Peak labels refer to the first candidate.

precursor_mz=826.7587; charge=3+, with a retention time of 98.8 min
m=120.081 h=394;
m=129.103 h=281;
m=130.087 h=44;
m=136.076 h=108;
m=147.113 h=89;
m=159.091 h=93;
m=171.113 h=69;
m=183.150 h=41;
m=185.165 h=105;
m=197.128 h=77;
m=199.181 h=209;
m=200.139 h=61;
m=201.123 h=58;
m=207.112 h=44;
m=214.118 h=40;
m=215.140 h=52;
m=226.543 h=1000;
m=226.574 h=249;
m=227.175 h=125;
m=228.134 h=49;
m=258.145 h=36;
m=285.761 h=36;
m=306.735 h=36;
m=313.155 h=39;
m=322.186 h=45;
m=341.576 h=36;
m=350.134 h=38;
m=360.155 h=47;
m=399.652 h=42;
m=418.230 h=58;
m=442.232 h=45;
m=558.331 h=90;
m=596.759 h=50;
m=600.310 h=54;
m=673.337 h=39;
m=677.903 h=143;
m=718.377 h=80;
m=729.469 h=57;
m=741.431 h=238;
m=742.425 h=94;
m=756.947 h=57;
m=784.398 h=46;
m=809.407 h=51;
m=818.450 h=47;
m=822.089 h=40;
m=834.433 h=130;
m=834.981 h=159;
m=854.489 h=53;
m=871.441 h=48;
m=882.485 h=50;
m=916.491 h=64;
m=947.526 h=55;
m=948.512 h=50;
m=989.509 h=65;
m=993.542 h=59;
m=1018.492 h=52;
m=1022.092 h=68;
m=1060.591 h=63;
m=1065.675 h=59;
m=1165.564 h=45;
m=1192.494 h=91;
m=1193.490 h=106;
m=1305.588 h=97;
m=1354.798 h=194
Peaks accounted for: 147.11 -> y1; 558.33 -> y5; 834.43 -> y7; 947.53 -> y8; 1060.59 -> y9; 1192.49 -> b10; 596.76 -> b10(2+); 1305.59 -> b11; 129.10 -> y1-H2O; 130.09 -> y1-NH3; 120.08 -> imm. F; 1193.49 -> b10 isotope
Top hit: MELREDMTGEILLIFEPNTVK - 90%
Modifications: none
Monoisotopic mass: 2477.2546 Da
Precursor mass error: -0.1 ppm
Intensity explained: 24%
Neutral mass: 2477.254 Da
Stretches of unproven order: M1-E10, F15-E16, P17-V20

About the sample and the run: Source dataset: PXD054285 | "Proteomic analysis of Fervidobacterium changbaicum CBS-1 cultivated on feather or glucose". Organism of origin: Fervidobacterium changbaicum. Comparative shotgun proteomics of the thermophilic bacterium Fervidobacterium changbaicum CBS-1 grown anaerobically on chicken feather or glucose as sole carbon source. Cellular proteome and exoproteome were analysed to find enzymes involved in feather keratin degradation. The sample: strain: CBS-1; genome: CP026721. Peptides were produced with trypsin as the protease. Measurements were performed with Orbitrap Exploris 480 as the instrument.